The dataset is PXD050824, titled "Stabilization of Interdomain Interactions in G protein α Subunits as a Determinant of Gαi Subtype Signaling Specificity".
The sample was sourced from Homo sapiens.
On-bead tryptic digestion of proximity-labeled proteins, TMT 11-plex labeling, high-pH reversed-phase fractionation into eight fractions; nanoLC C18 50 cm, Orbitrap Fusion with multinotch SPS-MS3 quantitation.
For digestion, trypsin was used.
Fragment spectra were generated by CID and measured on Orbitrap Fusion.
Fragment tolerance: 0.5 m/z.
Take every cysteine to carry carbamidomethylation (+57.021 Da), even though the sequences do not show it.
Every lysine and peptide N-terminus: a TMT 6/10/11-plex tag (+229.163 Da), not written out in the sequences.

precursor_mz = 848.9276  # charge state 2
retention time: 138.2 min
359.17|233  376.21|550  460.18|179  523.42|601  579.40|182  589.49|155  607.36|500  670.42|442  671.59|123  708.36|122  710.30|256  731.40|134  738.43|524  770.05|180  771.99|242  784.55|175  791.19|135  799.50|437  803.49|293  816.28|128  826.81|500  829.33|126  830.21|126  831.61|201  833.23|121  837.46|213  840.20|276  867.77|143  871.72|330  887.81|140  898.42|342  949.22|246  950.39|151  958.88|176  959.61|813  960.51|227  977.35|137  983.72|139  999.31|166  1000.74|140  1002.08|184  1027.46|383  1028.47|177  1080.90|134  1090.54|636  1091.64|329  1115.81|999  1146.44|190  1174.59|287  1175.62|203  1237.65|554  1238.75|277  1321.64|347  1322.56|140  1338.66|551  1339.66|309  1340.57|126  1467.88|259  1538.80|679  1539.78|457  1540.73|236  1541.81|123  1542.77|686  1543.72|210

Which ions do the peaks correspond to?
- 959.61: y5
- 1090.54: y6
- 523.42: y2
- 1237.65: y7
- 1338.66: y8
- 376.21: y1
- 738.43: b4
- 607.36: b3
- 670.42: y3
- 799.50: y4
- 1027.46: b6
- 1321.64: b8
- 898.42: b5
- 1091.64: y6 M+1
- 1339.66: y8 M+1
- 1174.59: b7
- 1238.75: y7 M+1
- 840.20: parent-H2O²⁺
- 359.17: b1
- 960.51: y5 M+1
- 1175.62: b7 M+1
- 579.40: a3
- 460.18: b2
- 1028.47: b6 M+1
- 589.49: b3-H2O
- 1322.56: b8 M+1
- 671.59: y3 M+1

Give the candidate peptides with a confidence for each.
ETFMCEFFK
P(correct): 99%

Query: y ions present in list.
y1, y2, y3, y4, y5, y6, y7 and y8.

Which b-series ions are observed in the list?
b1, b2, b3, b4, b5, b6, b7 and b8.

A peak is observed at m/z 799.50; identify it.
The peak at m/z 799.50 belongs to y4, i.e. the last 4 residues (EFFK), charge 1+.

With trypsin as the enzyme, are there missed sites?
No, none.